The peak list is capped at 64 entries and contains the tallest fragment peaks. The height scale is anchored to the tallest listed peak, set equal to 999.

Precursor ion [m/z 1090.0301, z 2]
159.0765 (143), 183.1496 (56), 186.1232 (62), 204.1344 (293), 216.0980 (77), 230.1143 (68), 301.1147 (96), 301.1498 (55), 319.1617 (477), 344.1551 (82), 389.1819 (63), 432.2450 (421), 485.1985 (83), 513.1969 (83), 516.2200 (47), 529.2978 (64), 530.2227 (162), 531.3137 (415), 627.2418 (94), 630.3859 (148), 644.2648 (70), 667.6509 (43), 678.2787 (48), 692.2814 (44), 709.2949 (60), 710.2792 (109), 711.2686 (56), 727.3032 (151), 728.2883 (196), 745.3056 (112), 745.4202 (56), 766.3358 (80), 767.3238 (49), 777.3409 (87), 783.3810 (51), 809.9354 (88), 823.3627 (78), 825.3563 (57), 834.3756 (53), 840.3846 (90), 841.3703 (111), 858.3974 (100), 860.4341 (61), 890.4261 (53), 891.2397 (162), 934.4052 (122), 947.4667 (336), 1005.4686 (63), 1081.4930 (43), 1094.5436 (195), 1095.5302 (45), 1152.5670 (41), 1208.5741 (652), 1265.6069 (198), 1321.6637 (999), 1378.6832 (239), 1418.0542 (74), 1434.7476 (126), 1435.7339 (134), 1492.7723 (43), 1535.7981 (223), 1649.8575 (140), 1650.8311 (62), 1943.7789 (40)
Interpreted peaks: b2 (159.0765), y2-H2O (186.1232), y2 (204.1344), internal NT (216.0980), b3 (230.1143), internal NE[Carbamidomethyl] (301.1147), y3-H2O (301.1498), y3 (319.1617), b4 (344.1551), y4 (432.2450), b5-NH3 (513.1969), b5 (530.2227), y5 (531.3137), b6-NH3 (627.2418), y6 (630.3859), b6 (644.2648), b7-H2O (727.3032), b7-NH3 (728.2883), b7 (745.3056), y7 (745.4202), b8-H2O (840.3846), b8-NH3 (841.3703), b8 (858.3974), y8 (860.4341), y9 (947.4667), y10 (1094.5436), y11 (1208.5741), y12 (1321.6637), y13 (1434.7476), y14 (1535.7981), y15 (1649.8575)
Best candidate: TGANE[Carbamidomethyl]NTIINFSDDVVIDGK - high, 90%
PTMs: carbamidomethylation on E5
Explained intensity: 71%
Cleavages seen: 17 of 19
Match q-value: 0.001
Neutral mass: 2178.046 Da

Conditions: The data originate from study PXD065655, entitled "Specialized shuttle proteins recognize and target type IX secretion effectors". Sample: Flavobacterium johnsoniae. Sample conditions: strain: CJ1827 (streptomycin-resistant derivative of ATCC 17061); material: cell lysate; medium: Casitone Yeast Extract (CYE); extract: anti-GFP co-immunoprecipitation after DSSO cross-linking. The proteins had been digested by trypsin. Data were collected on Q Exactive Plus. Processing: isotope clusters collapsed and converted to charge 1; other peaks left as measured.